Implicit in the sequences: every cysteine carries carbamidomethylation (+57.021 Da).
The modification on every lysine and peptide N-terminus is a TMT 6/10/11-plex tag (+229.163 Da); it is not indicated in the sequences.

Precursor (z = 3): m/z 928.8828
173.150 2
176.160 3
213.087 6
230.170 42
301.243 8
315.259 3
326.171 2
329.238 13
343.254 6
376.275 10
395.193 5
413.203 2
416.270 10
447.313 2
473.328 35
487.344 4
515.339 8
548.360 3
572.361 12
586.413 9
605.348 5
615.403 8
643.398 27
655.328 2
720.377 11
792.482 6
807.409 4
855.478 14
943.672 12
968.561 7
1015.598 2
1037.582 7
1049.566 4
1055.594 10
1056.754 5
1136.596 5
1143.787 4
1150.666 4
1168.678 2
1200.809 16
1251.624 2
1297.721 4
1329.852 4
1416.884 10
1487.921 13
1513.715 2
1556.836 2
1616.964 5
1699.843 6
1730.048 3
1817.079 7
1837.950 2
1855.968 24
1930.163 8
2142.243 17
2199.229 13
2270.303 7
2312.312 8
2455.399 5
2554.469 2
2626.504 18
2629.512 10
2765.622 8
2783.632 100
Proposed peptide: VSVGAPDLSLEASEGSIKLPK
How sure: very high
Modifications: only the fixed ones
Formula: C116[13C]12H217N26[15N]3O38
Theoretical neutral mass: 2783.6253 Da
Precursor error: +0.5 ppm
Intensity explained: 61%
Protein: Neuroblast differentiation-associated protein AHNAK (AHNAK, Q09666)
Protein's organism: Homo sapiens
Measured neutral mass: 2783.627 Da
Residues the ladder does not order: P6-D7
Fragment ions: y1 (376.28); y2 (473.33); y3 (586.41); y4 (943.67); y5 (1056.75); y6 (1143.79); y7 (1200.81); y8 (1329.85); y9 (1416.88); y10 (1487.92); y11 (1616.96); y12 (1730.05); y13 (1817.08); y14 (1930.16); y16 (2142.24); y18 (2270.30); b1 (329.24); b2 (416.27); b3 (515.34); b4 (572.36); b5 (643.40); b7 (855.48); b8 (968.56); b9 (1055.59); b10 (1168.68); b11 (1297.72); b18 (2199.23); b19 (2312.31); b9-H2O (1037.58); b10-H2O (1150.67); a1 (301.24); a3 (487.34); a5 (615.40); PD internal (213.09); PDL internal (326.17); PDLS internal (413.20); PDLSLE internal (655.33); tag ion (230.17)

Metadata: This sample is of Homo sapiens origin. Conditions of this sample: material: esophageal biopsy; multiplexed: Barrett's esophagus, paired adjacent normal and non-Barrett's control biopsies. Cleavage enzyme: trypsin. These spectra were measured on Q Exactive HF-X. Where isotope peaks gave a fragment's charge, it was converted to its singly charged m/z.